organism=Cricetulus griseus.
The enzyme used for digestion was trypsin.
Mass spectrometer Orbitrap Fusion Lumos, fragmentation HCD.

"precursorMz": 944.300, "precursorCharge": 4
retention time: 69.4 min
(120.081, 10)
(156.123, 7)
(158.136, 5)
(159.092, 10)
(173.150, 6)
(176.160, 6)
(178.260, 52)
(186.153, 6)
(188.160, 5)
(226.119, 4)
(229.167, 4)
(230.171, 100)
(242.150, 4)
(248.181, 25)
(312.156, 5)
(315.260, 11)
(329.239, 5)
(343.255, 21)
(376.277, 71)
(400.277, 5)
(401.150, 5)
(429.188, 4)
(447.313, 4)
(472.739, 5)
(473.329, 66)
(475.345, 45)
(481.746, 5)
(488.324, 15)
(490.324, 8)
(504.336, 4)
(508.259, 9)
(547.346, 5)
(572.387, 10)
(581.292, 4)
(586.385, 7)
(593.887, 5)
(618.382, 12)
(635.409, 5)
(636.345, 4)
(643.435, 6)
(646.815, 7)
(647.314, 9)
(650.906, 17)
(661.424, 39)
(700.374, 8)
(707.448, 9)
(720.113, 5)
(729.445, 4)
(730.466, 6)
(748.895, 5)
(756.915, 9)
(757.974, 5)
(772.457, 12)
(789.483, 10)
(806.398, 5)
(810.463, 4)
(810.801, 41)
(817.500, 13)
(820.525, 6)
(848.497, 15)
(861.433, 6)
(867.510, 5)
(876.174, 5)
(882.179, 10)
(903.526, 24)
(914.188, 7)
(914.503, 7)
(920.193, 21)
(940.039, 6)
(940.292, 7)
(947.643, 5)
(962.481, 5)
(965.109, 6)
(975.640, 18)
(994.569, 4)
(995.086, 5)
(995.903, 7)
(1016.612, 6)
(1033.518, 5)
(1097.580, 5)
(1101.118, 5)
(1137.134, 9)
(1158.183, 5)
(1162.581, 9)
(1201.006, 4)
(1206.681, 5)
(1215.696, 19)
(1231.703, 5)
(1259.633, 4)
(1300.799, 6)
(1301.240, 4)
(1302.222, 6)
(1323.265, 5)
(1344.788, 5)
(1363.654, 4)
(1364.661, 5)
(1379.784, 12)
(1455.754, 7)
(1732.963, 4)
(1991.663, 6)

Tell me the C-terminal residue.
K, that is, lysine.

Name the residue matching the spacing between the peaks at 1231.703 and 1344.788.
Taking the difference yields 113.085, in agreement with leucine or isoleucine (L/I), residue mass 113.084.

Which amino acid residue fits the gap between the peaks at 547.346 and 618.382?
Measured gap 71.036 versus residue mass 71.037: a match to alanine (A).

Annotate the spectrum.
376.28: y(1)
475.35: y(2)
661.42: y(3)
789.48: y(4)
903.53: y(5)
1016.61: y(6)
1231.70: y(8)
1344.79: y(9)
343.26: b(1)
490.32: b(2)
547.35: b(3)
618.38: b(4)
975.64: b(5)
488.32: b(5) 2+
586.39: b(7) 2+
1300.80: b(8)
650.91: b(8) 2+
707.45: b(9) 2+
757.97: b(10) 2+
965.11: b(12) 2+
729.45: b(14) 3+
1158.18: b(15) 2+
772.46: b(15) 3+
1215.70: b(16) 2+
810.80: b(16) 3+
848.50: b(17) 3+
882.18: b(18) 3+
1379.78: b(19) 2+
920.19: b(19) 3+
995.90: b(21) 3+
315.26: a(1)
947.64: a(5)
940.04: p-NH3 4+
429.19: int NQW
120.08: imm. F
159.09: imm. W
230.17: whole tag
940.29: p-NH3 4+ isotope

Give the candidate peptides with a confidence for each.
[TMT6plex]-LFGAK[TMT6plex]PVELTGK[TMT6plex]QEEDLTNINQWVK[TMT6plex] 99%
Probably mixed in: [TMT6plex]-VAM[Oxidation]QDATAQMAM[Oxidation]LQFISSGLPK[TMT6plex] (3+), giving b(2) 400.28, y(2) 473.33, y(4) 643.44, y(5) 730.47, y(6) 817.50, b(6) 861.43, b(7) 962.48, b(8) 1033.52, b(11) 1363.65